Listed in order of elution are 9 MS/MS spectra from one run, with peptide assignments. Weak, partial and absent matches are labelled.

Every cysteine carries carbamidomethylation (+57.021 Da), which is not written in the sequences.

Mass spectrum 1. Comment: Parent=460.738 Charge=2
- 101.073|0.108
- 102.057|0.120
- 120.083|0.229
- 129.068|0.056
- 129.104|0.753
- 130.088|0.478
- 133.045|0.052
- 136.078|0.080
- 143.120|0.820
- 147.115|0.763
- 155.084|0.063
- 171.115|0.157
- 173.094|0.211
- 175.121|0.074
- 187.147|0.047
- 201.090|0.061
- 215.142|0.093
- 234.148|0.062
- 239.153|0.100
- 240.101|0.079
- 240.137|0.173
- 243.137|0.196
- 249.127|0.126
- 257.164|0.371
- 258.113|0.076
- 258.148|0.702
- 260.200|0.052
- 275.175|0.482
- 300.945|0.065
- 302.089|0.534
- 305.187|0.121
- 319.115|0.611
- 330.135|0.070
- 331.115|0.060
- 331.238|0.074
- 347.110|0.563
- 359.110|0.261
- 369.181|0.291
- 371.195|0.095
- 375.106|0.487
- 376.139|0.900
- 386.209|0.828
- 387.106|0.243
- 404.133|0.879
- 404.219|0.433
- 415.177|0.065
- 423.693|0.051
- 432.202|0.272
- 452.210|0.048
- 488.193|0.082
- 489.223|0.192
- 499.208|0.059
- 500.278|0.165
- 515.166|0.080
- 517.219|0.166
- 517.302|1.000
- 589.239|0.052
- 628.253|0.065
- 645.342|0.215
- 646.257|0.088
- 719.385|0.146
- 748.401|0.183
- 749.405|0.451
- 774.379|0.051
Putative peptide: AECEVALK with an M+1 precursor
Assignment confidence: uncertain
Could also be: nothing close
Peak assignments:
- 101.073|0.108 ?
- 102.057|0.120 immonium E
- 120.083|0.229 ?
- 129.068|0.056 ?
- 129.104|0.753 y1-H2O
- 130.088|0.478 y1-NH3
- 133.045|0.052 immonium C(cam)
- 136.078|0.080 ?
- 143.120|0.820 ?
- 147.115|0.763 y1
- 155.084|0.063 ?
- 171.115|0.157 ?
- 173.094|0.211 a2
- 175.121|0.074 ?
- 187.147|0.047 ?
- 201.090|0.061 b2
- 215.142|0.093 ?
- 234.148|0.062 ?
- 239.153|0.100 ?
- 240.101|0.079 ?
- 240.137|0.173 ?
- 243.137|0.196 ?
- 249.127|0.126 ?
- 257.164|0.371 ?
- 258.113|0.076 ?
- 258.148|0.702 ?
- 260.200|0.052 y2
- 275.175|0.482 ?
- 300.945|0.065 ?
- 302.089|0.534 ?
- 305.187|0.121 ?
- 319.115|0.611 ?
- 330.135|0.070 ?
- 331.115|0.060 ?
- 331.238|0.074 y3
- 347.110|0.563 ?
- 359.110|0.261 ?
- 369.181|0.291 ?
- 371.195|0.095 ?
- 375.106|0.487 ?
- 376.139|0.900 ?
- 386.209|0.828 ?
- 387.106|0.243 ?
- 404.133|0.879 ?
- 404.219|0.433 ?
- 415.177|0.065 ?
- 423.693|0.051 ?
- 432.202|0.272 ?
- 452.210|0.048 ?
- 488.193|0.082 ?
- 489.223|0.192 ?
- 499.208|0.059 ?
- 500.278|0.165 ?
- 515.166|0.080 ?
- 517.219|0.166 ?
- 517.302|1.000 ?
- 589.239|0.052 b5
- 628.253|0.065 ?
- 645.342|0.215 ?
- 646.257|0.088 ?
- 719.385|0.146 y6
- 748.401|0.183 ?
- 749.405|0.451 ?
- 774.379|0.051 ?

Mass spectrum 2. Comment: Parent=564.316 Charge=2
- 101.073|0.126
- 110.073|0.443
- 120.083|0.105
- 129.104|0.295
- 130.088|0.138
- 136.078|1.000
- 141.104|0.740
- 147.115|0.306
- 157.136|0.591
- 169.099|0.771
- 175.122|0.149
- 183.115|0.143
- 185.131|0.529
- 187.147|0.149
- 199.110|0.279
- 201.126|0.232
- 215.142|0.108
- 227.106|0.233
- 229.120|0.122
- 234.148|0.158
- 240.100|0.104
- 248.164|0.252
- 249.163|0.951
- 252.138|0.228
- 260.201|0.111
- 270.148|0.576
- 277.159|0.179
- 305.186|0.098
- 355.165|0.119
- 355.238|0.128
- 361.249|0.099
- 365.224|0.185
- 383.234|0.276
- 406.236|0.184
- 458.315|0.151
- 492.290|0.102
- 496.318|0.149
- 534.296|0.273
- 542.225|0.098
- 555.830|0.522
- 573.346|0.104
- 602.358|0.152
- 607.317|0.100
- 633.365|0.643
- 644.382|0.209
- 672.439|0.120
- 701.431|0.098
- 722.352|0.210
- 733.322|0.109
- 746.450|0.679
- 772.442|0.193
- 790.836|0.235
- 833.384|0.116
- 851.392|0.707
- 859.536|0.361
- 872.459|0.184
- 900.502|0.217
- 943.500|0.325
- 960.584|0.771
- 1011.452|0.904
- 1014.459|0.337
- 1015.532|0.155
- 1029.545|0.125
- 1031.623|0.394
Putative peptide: IAAGGTYFVTK
Assignment confidence: favoured
Could also be: nothing close
Peak assignments:
- 101.073|0.126 ?
- 110.073|0.443 ?
- 120.083|0.105 immonium F
- 129.104|0.295 y1-H2O
- 130.088|0.138 y1-NH3
- 136.078|1.000 immonium Y
- 141.104|0.740 ?
- 147.115|0.306 y1
- 157.136|0.591 a2
- 169.099|0.771 ?
- 175.122|0.149 ?
- 183.115|0.143 ?
- 185.131|0.529 b2
- 187.147|0.149 ?
- 199.110|0.279 ?
- 201.126|0.232 ?
- 215.142|0.108 ?
- 227.106|0.233 ?
- 229.120|0.122 ?
- 234.148|0.158 ?
- 240.100|0.104 ?
- 248.164|0.252 y2
- 249.163|0.951 ?
- 252.138|0.228 ?
- 260.201|0.111 ?
- 270.148|0.576 ?
- 277.159|0.179 ?
- 305.186|0.098 ?
- 355.165|0.119 ?
- 355.238|0.128 ?
- 361.249|0.099 ?
- 365.224|0.185 ?
- 383.234|0.276 ?
- 406.236|0.184 ?
- 458.315|0.151 ?
- 492.290|0.102 ?
- 496.318|0.149 ?
- 534.296|0.273 ?
- 542.225|0.098 ?
- 555.830|0.522 ?
- 573.346|0.104 ?
- 602.358|0.152 ?
- 607.317|0.100 ?
- 633.365|0.643 ?
- 644.382|0.209 ?
- 672.439|0.120 ?
- 701.431|0.098 ?
- 722.352|0.210 ?
- 733.322|0.109 ?
- 746.450|0.679 ?
- 772.442|0.193 ?
- 790.836|0.235 ?
- 833.384|0.116 ?
- 851.392|0.707 ?
- 859.536|0.361 ?
- 872.459|0.184 y8
- 900.502|0.217 ?
- 943.500|0.325 y9
- 960.584|0.771 ?
- 1011.452|0.904 ?
- 1014.459|0.337 ?
- 1015.532|0.155 ?
- 1029.545|0.125 ?
- 1031.623|0.394 ?

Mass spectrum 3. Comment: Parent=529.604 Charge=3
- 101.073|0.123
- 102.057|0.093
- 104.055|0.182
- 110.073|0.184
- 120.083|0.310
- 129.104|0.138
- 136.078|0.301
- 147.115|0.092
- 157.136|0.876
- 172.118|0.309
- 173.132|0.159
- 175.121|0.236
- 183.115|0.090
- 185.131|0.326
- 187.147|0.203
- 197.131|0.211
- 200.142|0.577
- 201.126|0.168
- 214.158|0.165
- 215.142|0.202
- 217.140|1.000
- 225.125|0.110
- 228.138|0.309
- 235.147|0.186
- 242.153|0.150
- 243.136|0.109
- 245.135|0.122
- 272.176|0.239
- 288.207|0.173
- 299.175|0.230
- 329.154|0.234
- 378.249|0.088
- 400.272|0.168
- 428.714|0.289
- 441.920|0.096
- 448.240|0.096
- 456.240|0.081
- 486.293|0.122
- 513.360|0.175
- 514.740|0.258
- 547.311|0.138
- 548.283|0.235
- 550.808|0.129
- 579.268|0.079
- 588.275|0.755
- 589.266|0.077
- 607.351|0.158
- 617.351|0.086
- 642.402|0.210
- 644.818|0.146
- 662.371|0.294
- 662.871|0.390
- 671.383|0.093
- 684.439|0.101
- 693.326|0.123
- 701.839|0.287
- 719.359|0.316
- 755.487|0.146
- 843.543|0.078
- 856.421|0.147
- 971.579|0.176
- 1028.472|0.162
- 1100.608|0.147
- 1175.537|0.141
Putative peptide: ALNIFGDHGDVMAAR
Assignment confidence: secure
Could also be: nothing close
Chemical formula: C68H107N21O21S
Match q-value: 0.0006
Specificity: one end was not made by the enzyme
Peak assignments:
- 101.073|0.123 ?
- 102.057|0.093 ?
- 104.055|0.182 immonium M
- 110.073|0.184 immonium H
- 120.083|0.310 immonium F
- 129.104|0.138 ?
- 136.078|0.301 ?
- 147.115|0.092 ?
- 157.136|0.876 a2
- 172.118|0.309 ?
- 173.132|0.159 ?
- 175.121|0.236 y1
- 183.115|0.090 ?
- 185.131|0.326 b2
- 187.147|0.203 ?
- 197.131|0.211 ?
- 200.142|0.577 ?
- 201.126|0.168 ?
- 214.158|0.165 ?
- 215.142|0.202 ?
- 217.140|1.000 ?
- 225.125|0.110 ?
- 228.138|0.309 ?
- 235.147|0.186 ?
- 242.153|0.150 ?
- 243.136|0.109 ?
- 245.135|0.122 ?
- 272.176|0.239 ?
- 288.207|0.173 ?
- 299.175|0.230 b3
- 329.154|0.234 ?
- 378.249|0.088 ?
- 400.272|0.168 ?
- 428.714|0.289 y8++
- 441.920|0.096 ?
- 448.240|0.096 y4
- 456.240|0.081 ?
- 486.293|0.122 ?
- 513.360|0.175 ?
- 514.740|0.258 y10++
- 547.311|0.138 y5
- 548.283|0.235 ?
- 550.808|0.129 ?
- 579.268|0.079 y11-H2O++
- 588.275|0.755 y11++
- 589.266|0.077 ?
- 607.351|0.158 ?
- 617.351|0.086 ?
- 642.402|0.210 ?
- 644.818|0.146 y12++
- 662.371|0.294 ?
- 662.871|0.390 ?
- 671.383|0.093 ?
- 684.439|0.101 ?
- 693.326|0.123 y13-NH3++
- 701.839|0.287 y13++
- 719.359|0.316 y7
- 755.487|0.146 ?
- 843.543|0.078 ?
- 856.421|0.147 y8
- 971.579|0.176 ?
- 1028.472|0.162 y10
- 1100.608|0.147 ?
- 1175.537|0.141 y11

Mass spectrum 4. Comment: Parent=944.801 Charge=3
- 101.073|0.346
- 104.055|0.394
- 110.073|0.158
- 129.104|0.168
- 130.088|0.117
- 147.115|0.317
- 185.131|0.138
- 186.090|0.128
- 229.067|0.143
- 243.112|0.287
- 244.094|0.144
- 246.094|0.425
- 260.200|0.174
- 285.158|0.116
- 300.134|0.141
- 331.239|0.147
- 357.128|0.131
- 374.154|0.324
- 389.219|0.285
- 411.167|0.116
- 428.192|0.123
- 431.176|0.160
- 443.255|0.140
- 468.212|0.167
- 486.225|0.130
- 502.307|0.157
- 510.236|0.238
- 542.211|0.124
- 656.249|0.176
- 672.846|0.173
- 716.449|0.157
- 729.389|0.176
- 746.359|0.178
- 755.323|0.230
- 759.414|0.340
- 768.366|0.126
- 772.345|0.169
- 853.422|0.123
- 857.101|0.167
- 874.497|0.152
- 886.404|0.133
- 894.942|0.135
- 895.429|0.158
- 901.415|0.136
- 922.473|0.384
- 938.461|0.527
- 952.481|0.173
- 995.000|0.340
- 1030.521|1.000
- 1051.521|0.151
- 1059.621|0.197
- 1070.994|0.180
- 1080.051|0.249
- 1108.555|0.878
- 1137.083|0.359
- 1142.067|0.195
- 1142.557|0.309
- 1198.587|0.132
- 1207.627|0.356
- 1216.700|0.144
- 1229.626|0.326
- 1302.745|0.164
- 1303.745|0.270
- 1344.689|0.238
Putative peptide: MNQGQNVALSTDDIHVWYGQNEAIK with an M+1 precursor
Assignment confidence: secure
Could also be: nothing close
Chemical formula: C122H187N35O41S
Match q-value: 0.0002
Peak assignments:
- 101.073|0.346 immonium Q
- 104.055|0.394 immonium M
- 110.073|0.158 immonium H
- 129.104|0.168 y1-H2O
- 130.088|0.117 y1-NH3
- 147.115|0.317 y1
- 185.131|0.138 int. AL
- 186.090|0.128 int. QG
- 229.067|0.143 b2-NH3
- 243.112|0.287 int. NQ
- 244.094|0.144 int. NE
- 246.094|0.425 b2
- 260.200|0.174 y2
- 285.158|0.116 int. NVA
- 300.134|0.141 int. NQG
- 331.239|0.147 y3
- 357.128|0.131 b3-NH3
- 374.154|0.324 b3
- 389.219|0.285 ?
- 411.167|0.116 ?
- 428.192|0.123 int. NQGQ
- 431.176|0.160 b4
- 443.255|0.140 y4-NH3
- 468.212|0.167 ?
- 486.225|0.130 ?
- 502.307|0.157 ?
- 510.236|0.238 ?
- 542.211|0.124 b5-NH3
- 656.249|0.176 b6-NH3
- 672.846|0.173 y11++
- 716.449|0.157 ?
- 729.389|0.176 y12++
- 746.359|0.178 ?
- 755.323|0.230 b7-NH3
- 759.414|0.340 y7
- 768.366|0.126 ?
- 772.345|0.169 b7
- 853.422|0.123 b16-H2O++
- 857.101|0.167 ?
- 874.497|0.152 ?
- 886.404|0.133 ?
- 894.942|0.135 y15++
- 895.429|0.158 ?
- 901.415|0.136 ?
- 922.473|0.384 y8
- 938.461|0.527 y16++
- 952.481|0.173 ?
- 995.000|0.340 y17++
- 1030.521|1.000 y18++
- 1051.521|0.151 ?
- 1059.621|0.197 ?
- 1070.994|0.180 ?
- 1080.051|0.249 y19++
- 1108.555|0.878 y9
- 1137.083|0.359 y20++
- 1142.067|0.195 ?
- 1142.557|0.309 ?
- 1198.587|0.132 ?
- 1207.627|0.356 y10
- 1216.700|0.144 ?
- 1229.626|0.326 y22++
- 1302.745|0.164 ?
- 1303.745|0.270 ?
- 1344.689|0.238 y11

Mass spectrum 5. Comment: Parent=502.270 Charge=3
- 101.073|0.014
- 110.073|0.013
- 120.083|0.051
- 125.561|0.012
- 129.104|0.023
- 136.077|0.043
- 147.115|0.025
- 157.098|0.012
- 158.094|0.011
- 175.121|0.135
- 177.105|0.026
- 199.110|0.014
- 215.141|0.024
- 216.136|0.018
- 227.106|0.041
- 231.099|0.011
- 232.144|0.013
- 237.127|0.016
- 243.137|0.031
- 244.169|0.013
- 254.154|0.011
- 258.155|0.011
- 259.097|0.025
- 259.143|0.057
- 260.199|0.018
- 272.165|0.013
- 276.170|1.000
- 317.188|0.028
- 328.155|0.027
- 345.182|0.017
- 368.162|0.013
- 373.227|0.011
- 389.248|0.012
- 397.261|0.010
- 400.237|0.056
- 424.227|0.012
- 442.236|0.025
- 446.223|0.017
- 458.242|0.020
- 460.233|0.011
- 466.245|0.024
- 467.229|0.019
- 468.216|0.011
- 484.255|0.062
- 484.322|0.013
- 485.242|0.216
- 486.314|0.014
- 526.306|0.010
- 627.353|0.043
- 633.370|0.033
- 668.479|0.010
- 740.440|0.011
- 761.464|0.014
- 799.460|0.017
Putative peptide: SPQFFGTITEHLK
Assignment confidence: probable
Could also be: nothing close
Chemical formula: C70H105N17O20
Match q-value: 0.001
Specificity: one end was not made by the enzyme
Peak assignments:
- 101.073|0.014 immonium Q
- 110.073|0.013 immonium H
- 120.083|0.051 immonium F
- 125.561|0.012 ?
- 129.104|0.023 y1-H2O
- 136.077|0.043 ?
- 147.115|0.025 y1
- 157.098|0.012 a2
- 158.094|0.011 ?
- 175.121|0.135 ?
- 177.105|0.026 ?
- 199.110|0.014 ?
- 215.141|0.024 ?
- 216.136|0.018 ?
- 227.106|0.041 ?
- 231.099|0.011 ?
- 232.144|0.013 ?
- 237.127|0.016 ?
- 243.137|0.031 ?
- 244.169|0.013 ?
- 254.154|0.011 ?
- 258.155|0.011 ?
- 259.097|0.025 ?
- 259.143|0.057 ?
- 260.199|0.018 y2
- 272.165|0.013 ?
- 276.170|1.000 ?
- 317.188|0.028 ?
- 328.155|0.027 ?
- 345.182|0.017 ?
- 368.162|0.013 ?
- 373.227|0.011 ?
- 389.248|0.012 ?
- 397.261|0.010 y3
- 400.237|0.056 ?
- 424.227|0.012 ?
- 442.236|0.025 ?
- 446.223|0.017 ?
- 458.242|0.020 ?
- 460.233|0.011 ?
- 466.245|0.024 ?
- 467.229|0.019 ?
- 468.216|0.011 ?
- 484.255|0.062 ?
- 484.322|0.013 ?
- 485.242|0.216 ?
- 486.314|0.014 ?
- 526.306|0.010 y4
- 627.353|0.043 y5
- 633.370|0.033 ?
- 668.479|0.010 ?
- 740.440|0.011 y6
- 761.464|0.014 ?
- 799.460|0.017 ?

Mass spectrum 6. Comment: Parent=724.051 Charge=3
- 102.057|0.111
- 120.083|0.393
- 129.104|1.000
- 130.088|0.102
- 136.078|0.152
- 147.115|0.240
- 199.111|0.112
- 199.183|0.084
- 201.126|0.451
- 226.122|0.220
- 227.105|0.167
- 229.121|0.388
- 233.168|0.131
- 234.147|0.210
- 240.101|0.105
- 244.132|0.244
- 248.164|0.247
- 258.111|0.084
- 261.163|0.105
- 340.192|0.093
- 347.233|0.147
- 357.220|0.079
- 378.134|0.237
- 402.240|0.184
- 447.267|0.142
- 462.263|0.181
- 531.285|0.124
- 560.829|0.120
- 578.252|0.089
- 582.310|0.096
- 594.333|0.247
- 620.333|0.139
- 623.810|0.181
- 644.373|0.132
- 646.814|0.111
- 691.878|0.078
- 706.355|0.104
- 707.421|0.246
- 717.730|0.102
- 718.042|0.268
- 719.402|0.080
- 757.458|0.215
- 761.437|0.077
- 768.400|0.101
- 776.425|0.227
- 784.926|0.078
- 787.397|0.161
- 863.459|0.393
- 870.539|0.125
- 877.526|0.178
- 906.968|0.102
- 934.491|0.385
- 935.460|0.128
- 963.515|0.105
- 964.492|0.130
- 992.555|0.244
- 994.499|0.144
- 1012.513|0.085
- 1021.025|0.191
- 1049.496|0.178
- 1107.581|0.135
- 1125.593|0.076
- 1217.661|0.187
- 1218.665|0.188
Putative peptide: KDIEDSVFDKDGLLFAQTK with an M+1 precursor
Assignment confidence: secure
Could also be: nothing close
Chemical formula: C97H153N23O33
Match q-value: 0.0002
Peak assignments:
- 102.057|0.111 immonium E
- 120.083|0.393 immonium F
- 129.104|1.000 y1-H2O
- 130.088|0.102 y1-NH3
- 136.078|0.152 ?
- 147.115|0.240 y1
- 199.111|0.112 ?
- 199.183|0.084 ?
- 201.126|0.451 ?
- 226.122|0.220 b2-H2O
- 227.105|0.167 b2-NH3
- 229.121|0.388 ?
- 233.168|0.131 ?
- 234.147|0.210 ?
- 240.101|0.105 ?
- 244.132|0.244 b2
- 248.164|0.247 y2
- 258.111|0.084 ?
- 261.163|0.105 ?
- 340.192|0.093 b3-NH3
- 347.233|0.147 ?
- 357.220|0.079 b3
- 378.134|0.237 ?
- 402.240|0.184 y7-NH3++
- 447.267|0.142 y4
- 462.263|0.181 ?
- 531.285|0.124 ?
- 560.829|0.120 y10++
- 578.252|0.089 ?
- 582.310|0.096 ?
- 594.333|0.247 y5
- 620.333|0.139 ?
- 623.810|0.181 ?
- 644.373|0.132 ?
- 646.814|0.111 b11++
- 691.878|0.078 y12++
- 706.355|0.104 ?
- 707.421|0.246 y6
- 717.730|0.102 ?
- 718.042|0.268 p-NH3+++
- 719.402|0.080 ?
- 757.458|0.215 ?
- 761.437|0.077 ?
- 768.400|0.101 ?
- 776.425|0.227 y14-NH3++
- 784.926|0.078 y14++
- 787.397|0.161 b7
- 863.459|0.393 ?
- 870.539|0.125 ?
- 877.526|0.178 y8
- 906.968|0.102 y16++
- 934.491|0.385 ?
- 935.460|0.128 ?
- 963.515|0.105 y17++
- 964.492|0.130 ?
- 992.555|0.244 y9
- 994.499|0.144 ?
- 1012.513|0.085 y18-NH3++
- 1021.025|0.191 y18++
- 1049.496|0.178 b9
- 1107.581|0.135 ?
- 1125.593|0.076 ?
- 1217.661|0.187 y11-H2O
- 1218.665|0.188 y11-NH3

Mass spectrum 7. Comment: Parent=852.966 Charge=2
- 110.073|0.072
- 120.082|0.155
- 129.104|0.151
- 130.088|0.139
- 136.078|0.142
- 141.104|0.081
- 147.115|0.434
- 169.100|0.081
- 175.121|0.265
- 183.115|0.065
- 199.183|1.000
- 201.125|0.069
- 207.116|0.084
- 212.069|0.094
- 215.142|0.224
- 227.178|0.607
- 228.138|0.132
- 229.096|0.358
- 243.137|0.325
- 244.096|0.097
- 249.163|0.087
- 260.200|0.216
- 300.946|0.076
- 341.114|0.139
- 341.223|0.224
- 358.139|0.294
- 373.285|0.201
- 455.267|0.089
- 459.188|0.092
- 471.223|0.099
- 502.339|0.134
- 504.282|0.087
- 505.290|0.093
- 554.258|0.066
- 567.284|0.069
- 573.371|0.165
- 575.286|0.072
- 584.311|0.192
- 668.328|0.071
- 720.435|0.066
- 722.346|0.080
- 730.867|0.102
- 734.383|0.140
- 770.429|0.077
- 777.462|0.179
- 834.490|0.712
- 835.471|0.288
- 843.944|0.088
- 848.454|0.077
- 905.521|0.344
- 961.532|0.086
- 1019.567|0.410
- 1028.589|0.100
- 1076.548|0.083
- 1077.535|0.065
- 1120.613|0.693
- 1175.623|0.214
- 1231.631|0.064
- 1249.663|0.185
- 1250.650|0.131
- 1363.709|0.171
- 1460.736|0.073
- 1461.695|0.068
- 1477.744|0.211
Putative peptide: IINNETNAGGFAELIK with an M+1 precursor
Assignment confidence: secure
Could also be: nothing close
Chemical formula: C75H122N20O25
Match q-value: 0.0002
Peak assignments:
- 110.073|0.072 ?
- 120.082|0.155 immonium F
- 129.104|0.151 y1-H2O
- 130.088|0.139 y1-NH3
- 136.078|0.142 ?
- 141.104|0.081 ?
- 147.115|0.434 y1
- 169.100|0.081 ?
- 175.121|0.265 ?
- 183.115|0.065 ?
- 199.183|1.000 a2
- 201.125|0.069 ?
- 207.116|0.084 ?
- 212.069|0.094 ?
- 215.142|0.224 int. EL-CO
- 227.178|0.607 b2
- 228.138|0.132 int. IN
- 229.096|0.358 int. NN
- 243.137|0.325 int. EL
- 244.096|0.097 int. NE
- 249.163|0.087 ?
- 260.200|0.216 y2
- 300.946|0.076 ?
- 341.114|0.139 ?
- 341.223|0.224 b3
- 358.139|0.294 int. NNE
- 373.285|0.201 y3
- 455.267|0.089 b4
- 459.188|0.092 int. NNET
- 471.223|0.099 int. INNE
- 502.339|0.134 ?
- 504.282|0.087 ?
- 505.290|0.093 ?
- 554.258|0.066 ?
- 567.284|0.069 b5-NH3
- 573.371|0.165 y5
- 575.286|0.072 ?
- 584.311|0.192 b5
- 668.328|0.071 b6-NH3
- 720.435|0.066 y6
- 722.346|0.080 ?
- 730.867|0.102 y14-NH3++
- 734.383|0.140 ?
- 770.429|0.077 ?
- 777.462|0.179 y7
- 834.490|0.712 y8
- 835.471|0.288 ?
- 843.944|0.088 p-NH3++
- 848.454|0.077 ?
- 905.521|0.344 y9
- 961.532|0.086 ?
- 1019.567|0.410 y10
- 1028.589|0.100 ?
- 1076.548|0.083 ?
- 1077.535|0.065 ?
- 1120.613|0.693 y11
- 1175.623|0.214 ?
- 1231.631|0.064 ?
- 1249.663|0.185 y12
- 1250.650|0.131 ?
- 1363.709|0.171 y13
- 1460.736|0.073 ?
- 1461.695|0.068 ?
- 1477.744|0.211 y14

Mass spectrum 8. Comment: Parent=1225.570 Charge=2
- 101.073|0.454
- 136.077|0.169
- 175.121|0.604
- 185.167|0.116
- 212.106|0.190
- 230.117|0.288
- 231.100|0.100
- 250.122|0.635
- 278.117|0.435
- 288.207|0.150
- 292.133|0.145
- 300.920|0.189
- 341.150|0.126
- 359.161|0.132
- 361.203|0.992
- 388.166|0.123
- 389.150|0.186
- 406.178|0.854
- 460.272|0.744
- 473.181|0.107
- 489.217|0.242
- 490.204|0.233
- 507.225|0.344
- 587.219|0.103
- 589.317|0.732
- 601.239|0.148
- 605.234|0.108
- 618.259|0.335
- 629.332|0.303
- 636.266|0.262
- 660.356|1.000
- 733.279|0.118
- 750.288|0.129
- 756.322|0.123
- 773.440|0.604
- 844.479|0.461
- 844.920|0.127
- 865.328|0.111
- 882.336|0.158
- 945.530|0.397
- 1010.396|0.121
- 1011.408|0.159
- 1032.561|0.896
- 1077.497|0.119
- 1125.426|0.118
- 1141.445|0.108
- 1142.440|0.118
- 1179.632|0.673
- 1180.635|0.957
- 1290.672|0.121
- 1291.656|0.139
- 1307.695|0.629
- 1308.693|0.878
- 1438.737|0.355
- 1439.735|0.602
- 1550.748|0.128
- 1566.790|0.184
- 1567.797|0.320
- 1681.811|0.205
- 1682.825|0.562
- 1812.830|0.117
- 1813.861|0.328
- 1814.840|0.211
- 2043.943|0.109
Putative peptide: NYQTEMDQMQFSTALAEVWR with an M+2 precursor
Assignment confidence: probable
Could also be: NYQTEMDQMQ[Deamidated]FSTALAEVWR with an M+1 precursor (outside chance)
A deamidated peptide is hard to tell from a heavier isotope of the unmodified one.
Chemical formula: C106H158N28O35S2
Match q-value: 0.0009
Peak assignments, assuming the first:
- 101.073|0.454 immonium Q
- 136.077|0.169 immonium Y
- 175.121|0.604 y1
- 185.167|0.116 ?
- 212.106|0.190 int. QT-H2O
- 230.117|0.288 int. QT
- 231.100|0.100 int. TE
- 250.122|0.635 a2
- 278.117|0.435 b2
- 288.207|0.150 ?
- 292.133|0.145 int. YQ
- 300.920|0.189 ?
- 341.150|0.126 int. QTE-H2O
- 359.161|0.132 int. QTE
- 361.203|0.992 y2
- 388.166|0.123 b3-H2O
- 389.150|0.186 b3-NH3
- 406.178|0.854 b3
- 460.272|0.744 y3
- 473.181|0.107 ?
- 489.217|0.242 b4-H2O
- 490.204|0.233 b4-NH3
- 507.225|0.344 b4
- 587.219|0.103 ?
- 589.317|0.732 y4
- 601.239|0.148 ?
- 605.234|0.108 ?
- 618.259|0.335 b5-H2O
- 629.332|0.303 ?
- 636.266|0.262 b5
- 660.356|1.000 y5
- 733.279|0.118 ?
- 750.288|0.129 b6-NH3
- 756.322|0.123 ?
- 773.440|0.604 y6
- 844.479|0.461 y7
- 844.920|0.127 ?
- 865.328|0.111 ?
- 882.336|0.158 b7
- 945.530|0.397 y8
- 1010.396|0.121 b8
- 1011.408|0.159 b8 isotope
- 1032.561|0.896 y9
- 1077.497|0.119 y18-NH3++
- 1125.426|0.118 ?
- 1141.445|0.108 b9
- 1142.440|0.118 b9 isotope
- 1179.632|0.673 y10
- 1180.635|0.957 y10 isotope
- 1290.672|0.121 y11-NH3
- 1291.656|0.139 ?
- 1307.695|0.629 y11
- 1308.693|0.878 y11 isotope
- 1438.737|0.355 y12
- 1439.735|0.602 y12 isotope
- 1550.748|0.128 ?
- 1566.790|0.184 y13
- 1567.797|0.320 y13 isotope
- 1681.811|0.205 y14
- 1682.825|0.562 y14 isotope
- 1812.830|0.117 ?
- 1813.861|0.328 ?
- 1814.840|0.211 ?
- 2043.943|0.109 ?

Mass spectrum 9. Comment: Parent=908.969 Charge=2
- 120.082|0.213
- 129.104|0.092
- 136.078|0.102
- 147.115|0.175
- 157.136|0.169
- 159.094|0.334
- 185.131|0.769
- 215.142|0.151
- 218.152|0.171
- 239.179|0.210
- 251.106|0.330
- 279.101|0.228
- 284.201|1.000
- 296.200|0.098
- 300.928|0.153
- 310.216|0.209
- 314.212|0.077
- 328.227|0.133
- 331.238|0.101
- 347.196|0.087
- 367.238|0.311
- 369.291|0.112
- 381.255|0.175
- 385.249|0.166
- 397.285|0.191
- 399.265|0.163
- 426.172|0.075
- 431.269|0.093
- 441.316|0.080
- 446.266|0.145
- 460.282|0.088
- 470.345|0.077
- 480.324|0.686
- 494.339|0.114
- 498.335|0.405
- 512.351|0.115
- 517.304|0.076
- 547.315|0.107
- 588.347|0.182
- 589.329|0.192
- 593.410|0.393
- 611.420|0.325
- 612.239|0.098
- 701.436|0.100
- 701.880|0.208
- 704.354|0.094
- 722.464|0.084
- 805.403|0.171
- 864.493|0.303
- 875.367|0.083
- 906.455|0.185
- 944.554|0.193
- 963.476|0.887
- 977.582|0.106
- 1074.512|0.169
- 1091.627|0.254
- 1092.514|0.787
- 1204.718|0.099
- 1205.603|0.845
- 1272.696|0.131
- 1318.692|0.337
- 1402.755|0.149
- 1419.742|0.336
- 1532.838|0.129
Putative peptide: DYFDALNIYIAAGELK with an M+1 precursor
Assignment confidence: probable
Could also be: nothing close
Chemical formula: C85H126N18O26
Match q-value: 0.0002
Peak assignments:
- 120.082|0.213 immonium F
- 129.104|0.092 y1-H2O
- 136.078|0.102 immonium Y
- 147.115|0.175 y1
- 157.136|0.169 ?
- 159.094|0.334 ?
- 185.131|0.769 ?
- 215.142|0.151 ?
- 218.152|0.171 ?
- 239.179|0.210 ?
- 251.106|0.330 a2
- 279.101|0.228 b2
- 284.201|1.000 ?
- 296.200|0.098 ?
- 300.928|0.153 ?
- 310.216|0.209 ?
- 314.212|0.077 ?
- 328.227|0.133 ?
- 331.238|0.101 ?
- 347.196|0.087 ?
- 367.238|0.311 ?
- 369.291|0.112 ?
- 381.255|0.175 ?
- 385.249|0.166 ?
- 397.285|0.191 ?
- 399.265|0.163 ?
- 426.172|0.075 b3
- 431.269|0.093 ?
- 441.316|0.080 ?
- 446.266|0.145 y4
- 460.282|0.088 ?
- 470.345|0.077 ?
- 480.324|0.686 ?
- 494.339|0.114 ?
- 498.335|0.405 ?
- 512.351|0.115 ?
- 517.304|0.076 y5
- 547.315|0.107 ?
- 588.347|0.182 y6
- 589.329|0.192 ?
- 593.410|0.393 ?
- 611.420|0.325 ?
- 612.239|0.098 b5
- 701.436|0.100 y7
- 701.880|0.208 ?
- 704.354|0.094 ?
- 722.464|0.084 ?
- 805.403|0.171 ?
- 864.493|0.303 y8
- 875.367|0.083 ?
- 906.455|0.185 ?
- 944.554|0.193 ?
- 963.476|0.887 ?
- 977.582|0.106 y9
- 1074.512|0.169 ?
- 1091.627|0.254 y10
- 1092.514|0.787 ?
- 1204.718|0.099 y11
- 1205.603|0.845 ?
- 1272.696|0.131 ?
- 1318.692|0.337 ?
- 1402.755|0.149 ?
- 1419.742|0.336 ?
- 1532.838|0.129 ?

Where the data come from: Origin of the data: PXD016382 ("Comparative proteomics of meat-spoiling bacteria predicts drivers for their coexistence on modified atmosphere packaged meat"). Conditions of this sample: material: bacterial cells; medium: meat simulation medium; time: exponential growth phase. The proteins were cleaved with trypsin. These are HCD spectra acquired on Q Exactive HF-X.